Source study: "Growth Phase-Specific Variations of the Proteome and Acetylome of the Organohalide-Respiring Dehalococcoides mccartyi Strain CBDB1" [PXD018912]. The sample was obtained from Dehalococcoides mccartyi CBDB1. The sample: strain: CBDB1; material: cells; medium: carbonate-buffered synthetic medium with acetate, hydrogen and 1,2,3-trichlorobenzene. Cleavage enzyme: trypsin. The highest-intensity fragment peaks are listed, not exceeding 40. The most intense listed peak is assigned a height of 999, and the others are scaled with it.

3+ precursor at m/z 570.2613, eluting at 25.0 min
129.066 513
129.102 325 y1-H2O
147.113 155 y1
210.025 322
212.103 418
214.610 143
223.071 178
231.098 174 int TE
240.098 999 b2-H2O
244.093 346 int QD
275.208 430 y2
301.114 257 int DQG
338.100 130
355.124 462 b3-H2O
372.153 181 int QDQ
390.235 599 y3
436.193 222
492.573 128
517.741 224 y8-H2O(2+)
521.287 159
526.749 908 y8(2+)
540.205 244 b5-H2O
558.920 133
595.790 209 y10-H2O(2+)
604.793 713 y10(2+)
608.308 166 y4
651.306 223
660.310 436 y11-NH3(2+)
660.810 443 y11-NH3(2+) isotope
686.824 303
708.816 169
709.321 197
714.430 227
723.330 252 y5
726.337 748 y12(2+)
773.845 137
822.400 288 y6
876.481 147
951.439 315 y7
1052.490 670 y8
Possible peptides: {"EQDQGVTEVDW[+31.9898]DKK": "90%"}
Formula: C71H109N19O30
Mass error: +1.9 ppm
Matched intensity: 72%
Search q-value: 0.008
Order not shown by the fragments: E1-Q2, D3-Q4, G5-V6